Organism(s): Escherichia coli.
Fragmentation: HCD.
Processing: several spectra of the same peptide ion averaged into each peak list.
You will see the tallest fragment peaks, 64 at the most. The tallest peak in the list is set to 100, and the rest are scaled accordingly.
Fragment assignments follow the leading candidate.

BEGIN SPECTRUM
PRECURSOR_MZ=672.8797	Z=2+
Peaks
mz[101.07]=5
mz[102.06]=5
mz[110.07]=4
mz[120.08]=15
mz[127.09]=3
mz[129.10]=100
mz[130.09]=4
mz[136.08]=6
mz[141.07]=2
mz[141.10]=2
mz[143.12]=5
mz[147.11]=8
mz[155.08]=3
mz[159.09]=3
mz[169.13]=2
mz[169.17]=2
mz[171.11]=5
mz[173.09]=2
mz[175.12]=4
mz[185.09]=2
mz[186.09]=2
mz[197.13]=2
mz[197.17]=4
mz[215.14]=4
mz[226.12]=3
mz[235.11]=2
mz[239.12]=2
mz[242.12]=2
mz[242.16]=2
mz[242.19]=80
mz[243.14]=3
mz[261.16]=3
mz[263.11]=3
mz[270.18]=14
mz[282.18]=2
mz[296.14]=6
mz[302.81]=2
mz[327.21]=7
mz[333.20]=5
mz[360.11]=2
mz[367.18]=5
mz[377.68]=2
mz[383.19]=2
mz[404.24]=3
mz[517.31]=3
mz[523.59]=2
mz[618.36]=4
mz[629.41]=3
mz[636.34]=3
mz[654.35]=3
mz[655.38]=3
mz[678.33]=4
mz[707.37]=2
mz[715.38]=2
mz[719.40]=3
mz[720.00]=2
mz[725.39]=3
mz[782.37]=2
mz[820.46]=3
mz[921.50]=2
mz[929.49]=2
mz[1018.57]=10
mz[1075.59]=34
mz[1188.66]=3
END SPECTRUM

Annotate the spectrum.
147.11 y1 +K, 333.20 y2 +W, 404.24 y3 +A, 517.31 y4 +L, 618.36 y5 +T, 719.40 y6 +T, 820.46 y7 +T, 921.50 y8 +T, 1018.57 y9 +P, 1075.59 y10 +G, 1188.66 y11 +L, 270.18 b2 +[+57.0215]-VL, 327.21 b3 +G, 130.09 y1-17, 129.10 a1, 242.19 a2, 127.09 GP-28 internal, 143.12 LG-28 internal, 155.08 GP internal, 171.11 LG internal, 197.13 TL-18 internal, 215.14 TL internal, 159.09 imm W

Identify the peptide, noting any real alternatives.
[+57.0215]-VLGPTTTTLAWK
Probability: 0.99
Close rivals: none in contention

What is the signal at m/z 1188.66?
The ion observed at m/z 1188.66 is y11. It represents the last 11 residues (LGPTTTTLAWK), charge 1+.